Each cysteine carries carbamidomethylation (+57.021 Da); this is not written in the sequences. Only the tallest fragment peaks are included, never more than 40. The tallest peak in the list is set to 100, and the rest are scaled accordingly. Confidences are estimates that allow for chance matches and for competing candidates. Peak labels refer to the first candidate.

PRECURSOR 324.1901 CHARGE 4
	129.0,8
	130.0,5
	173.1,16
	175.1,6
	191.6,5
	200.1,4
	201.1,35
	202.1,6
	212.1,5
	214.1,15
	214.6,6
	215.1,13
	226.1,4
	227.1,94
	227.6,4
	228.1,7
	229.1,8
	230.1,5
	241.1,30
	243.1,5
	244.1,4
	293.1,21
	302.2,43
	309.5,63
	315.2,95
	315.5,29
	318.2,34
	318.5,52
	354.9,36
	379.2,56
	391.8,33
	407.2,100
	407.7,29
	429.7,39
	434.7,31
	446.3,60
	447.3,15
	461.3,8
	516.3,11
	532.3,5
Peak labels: 129.0 a1+; 175.1 y1+; 191.6 b3++; 241.1 b4++; 407.2 y7++; 461.3 b8++
Leading candidate: RQPVQKPSTPR (prob. 95%)
Modified residues: none | Molecular formula: C55H96N20O16 | Calculated mass: 1292.7313 Da | Precursor error: -0.0 ppm

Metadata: The biological source of the sample is Acidithiobacillus caldus. Sample details: material: planktonic cells. The enzyme used for digestion was trypsin. Instrument of acquisition: LTQ Orbitrap Elite. Expect fragment mass errors of up to 0.5 m/z.